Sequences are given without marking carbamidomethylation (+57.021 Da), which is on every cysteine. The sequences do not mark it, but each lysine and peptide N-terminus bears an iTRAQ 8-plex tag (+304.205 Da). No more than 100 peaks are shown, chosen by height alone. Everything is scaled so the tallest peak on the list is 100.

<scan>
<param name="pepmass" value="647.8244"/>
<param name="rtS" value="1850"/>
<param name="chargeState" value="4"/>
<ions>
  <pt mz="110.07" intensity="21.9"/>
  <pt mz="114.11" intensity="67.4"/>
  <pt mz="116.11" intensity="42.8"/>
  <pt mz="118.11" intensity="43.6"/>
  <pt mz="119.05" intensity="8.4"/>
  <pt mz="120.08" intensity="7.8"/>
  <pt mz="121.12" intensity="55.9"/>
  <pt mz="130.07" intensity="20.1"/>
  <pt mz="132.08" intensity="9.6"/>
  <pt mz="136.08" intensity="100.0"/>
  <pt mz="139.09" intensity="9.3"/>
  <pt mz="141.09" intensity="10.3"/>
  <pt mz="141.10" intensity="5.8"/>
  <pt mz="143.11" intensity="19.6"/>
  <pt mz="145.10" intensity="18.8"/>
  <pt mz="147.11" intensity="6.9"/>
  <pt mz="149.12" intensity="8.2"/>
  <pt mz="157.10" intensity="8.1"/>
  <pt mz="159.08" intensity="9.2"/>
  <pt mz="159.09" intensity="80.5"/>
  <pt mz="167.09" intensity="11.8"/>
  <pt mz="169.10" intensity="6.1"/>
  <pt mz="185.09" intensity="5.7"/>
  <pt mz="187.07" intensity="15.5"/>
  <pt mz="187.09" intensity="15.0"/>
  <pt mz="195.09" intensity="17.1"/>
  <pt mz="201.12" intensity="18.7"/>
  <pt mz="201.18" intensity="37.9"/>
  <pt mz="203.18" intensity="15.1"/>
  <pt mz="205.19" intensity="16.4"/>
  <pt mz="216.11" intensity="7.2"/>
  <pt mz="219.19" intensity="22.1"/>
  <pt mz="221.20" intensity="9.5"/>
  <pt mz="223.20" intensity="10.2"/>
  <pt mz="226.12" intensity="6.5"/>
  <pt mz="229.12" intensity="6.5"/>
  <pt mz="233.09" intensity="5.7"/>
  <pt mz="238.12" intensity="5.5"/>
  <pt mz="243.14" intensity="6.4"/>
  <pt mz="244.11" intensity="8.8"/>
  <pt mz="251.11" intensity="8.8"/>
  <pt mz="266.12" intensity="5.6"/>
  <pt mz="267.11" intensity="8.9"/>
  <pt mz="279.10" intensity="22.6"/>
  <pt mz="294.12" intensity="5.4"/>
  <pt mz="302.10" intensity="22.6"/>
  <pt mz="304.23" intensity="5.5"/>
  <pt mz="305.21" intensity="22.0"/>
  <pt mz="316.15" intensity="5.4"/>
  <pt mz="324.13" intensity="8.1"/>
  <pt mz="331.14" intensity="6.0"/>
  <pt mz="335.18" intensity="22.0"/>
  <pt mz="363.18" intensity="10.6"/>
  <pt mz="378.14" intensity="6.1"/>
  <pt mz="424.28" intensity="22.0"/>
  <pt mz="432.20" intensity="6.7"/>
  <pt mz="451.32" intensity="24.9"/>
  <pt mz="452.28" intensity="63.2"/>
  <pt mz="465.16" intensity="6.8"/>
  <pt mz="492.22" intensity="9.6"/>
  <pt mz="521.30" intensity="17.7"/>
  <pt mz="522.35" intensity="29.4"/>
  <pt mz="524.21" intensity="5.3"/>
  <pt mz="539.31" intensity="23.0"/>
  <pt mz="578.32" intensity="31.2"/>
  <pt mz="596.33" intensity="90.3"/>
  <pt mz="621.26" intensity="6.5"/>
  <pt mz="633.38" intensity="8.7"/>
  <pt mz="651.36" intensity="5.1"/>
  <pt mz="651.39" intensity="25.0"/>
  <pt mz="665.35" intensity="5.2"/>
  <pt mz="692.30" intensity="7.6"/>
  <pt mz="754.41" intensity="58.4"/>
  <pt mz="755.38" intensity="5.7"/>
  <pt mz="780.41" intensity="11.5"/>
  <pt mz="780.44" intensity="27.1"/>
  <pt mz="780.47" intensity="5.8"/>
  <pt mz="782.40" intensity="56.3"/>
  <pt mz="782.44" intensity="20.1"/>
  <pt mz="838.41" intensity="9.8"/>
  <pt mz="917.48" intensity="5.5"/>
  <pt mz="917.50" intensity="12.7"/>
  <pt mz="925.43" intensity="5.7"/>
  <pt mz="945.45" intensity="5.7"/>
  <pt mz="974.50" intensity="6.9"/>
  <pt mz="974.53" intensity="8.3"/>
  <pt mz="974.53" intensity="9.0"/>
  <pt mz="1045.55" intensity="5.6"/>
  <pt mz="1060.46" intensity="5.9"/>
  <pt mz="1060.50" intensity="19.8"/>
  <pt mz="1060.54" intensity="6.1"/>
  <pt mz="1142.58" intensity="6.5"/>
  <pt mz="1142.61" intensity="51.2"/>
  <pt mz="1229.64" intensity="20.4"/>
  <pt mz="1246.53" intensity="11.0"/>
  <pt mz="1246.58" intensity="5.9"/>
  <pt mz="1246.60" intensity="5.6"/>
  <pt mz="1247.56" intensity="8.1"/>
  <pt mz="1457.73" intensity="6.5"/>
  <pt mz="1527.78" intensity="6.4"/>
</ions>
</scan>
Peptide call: FSGWYDADLSPAGHEEAK (prob. 0.99)
Modified residues: only the fixed ones | Theoretical neutral mass: 2587.2804 Da | Precursor error: -4.6 ppm | Intensity explained: 65% | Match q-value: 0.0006 | From protein: Phosphoglycerate mutase (PGAM1, A0ABI7Y6N8) | Protein positions: 100-117 | Organism: Felis catus | Order taken from the database: none
Peak assignments:
| m/z | ion |
|---|---|
| 110.07 | imm. H |
| 114.11 | tag reporter |
| 116.11 | tag reporter |
| 118.11 | tag reporter |
| 136.08 | imm. Y |
| 159.08 | int. DA-28 |
| 159.09 | imm. W |
| 187.07 | int. DA |
| 201.12 | int. LS |
| 226.12 | int. PAG |
| 229.12 | int. DL |
| 266.12 | int. AGH |
| 267.11 | int. HE |
| 279.10 | int. YD |
| 302.10 | int. DAD |
| 305.21 | intact tag |
| 316.15 | int. DLS |
| 424.28 | a1 |
| 451.32 | y1 |
| 452.28 | b1 |
| 465.16 | int. YDAD |
| 492.22 | int. PAGHE |
| 521.30 | b2-18 |
| 522.35 | y2 |
| 539.31 | b2 |
| 578.32 | b3-18 |
| 596.33 | b3 |
| 621.26 | int. PAGHEE |
| 633.38 | y3-18 |
| 651.39 | y3 |
| 754.41 | a4 |
| 780.44 | y4 |
| 782.40 | b4 |
| 917.48 | a5 |
| 917.50 | y5 |
| 945.45 | b5 |
| 974.53 | y6 |
| 1045.55 | y7 |
| 1060.50 | b6 |
| 1142.61 | y8 |
| 1229.64 | y9 |
| 1246.58 | b8 |
| 1457.73 | y11 |

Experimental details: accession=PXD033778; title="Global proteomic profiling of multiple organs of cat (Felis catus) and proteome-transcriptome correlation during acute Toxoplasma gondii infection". The material is from Felis catus. Recorded for this sample: time: 7 days post-infection. The proteins had been digested by trypsin. Instrument | TripleTOF 5600.